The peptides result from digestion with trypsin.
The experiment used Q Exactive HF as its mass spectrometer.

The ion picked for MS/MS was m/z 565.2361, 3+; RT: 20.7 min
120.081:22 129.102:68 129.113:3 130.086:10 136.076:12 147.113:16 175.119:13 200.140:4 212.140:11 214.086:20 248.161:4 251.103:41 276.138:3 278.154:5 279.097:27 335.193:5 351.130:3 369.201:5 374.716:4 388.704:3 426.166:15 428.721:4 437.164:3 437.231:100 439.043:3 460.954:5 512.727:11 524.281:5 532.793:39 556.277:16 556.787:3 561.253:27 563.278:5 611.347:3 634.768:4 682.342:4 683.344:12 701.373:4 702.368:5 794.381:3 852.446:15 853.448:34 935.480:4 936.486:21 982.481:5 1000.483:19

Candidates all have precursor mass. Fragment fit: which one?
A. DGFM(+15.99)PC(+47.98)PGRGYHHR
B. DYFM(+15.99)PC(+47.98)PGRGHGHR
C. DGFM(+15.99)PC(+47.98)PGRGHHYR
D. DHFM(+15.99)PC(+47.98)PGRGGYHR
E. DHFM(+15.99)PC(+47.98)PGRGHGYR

DYFM(+15.99)PC(+47.98)PGRGHGHR, candidate B.

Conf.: fairly high, 90%
Peak annotations:
m/z 437.231: y8++
m/z 251.103: a2
m/z 279.097: b2
m/z 561.253: y10++
m/z 120.081: F immonium
m/z 426.166: b3
m/z 175.119: y1
m/z 136.076: Y immonium
m/z 512.727: y9++
m/z 563.278: y5
m/z 369.201: y3
m/z 428.721: y8-NH3++
m/z 634.768: y11++
m/z 129.113: R immonium
m/z 388.704: y7++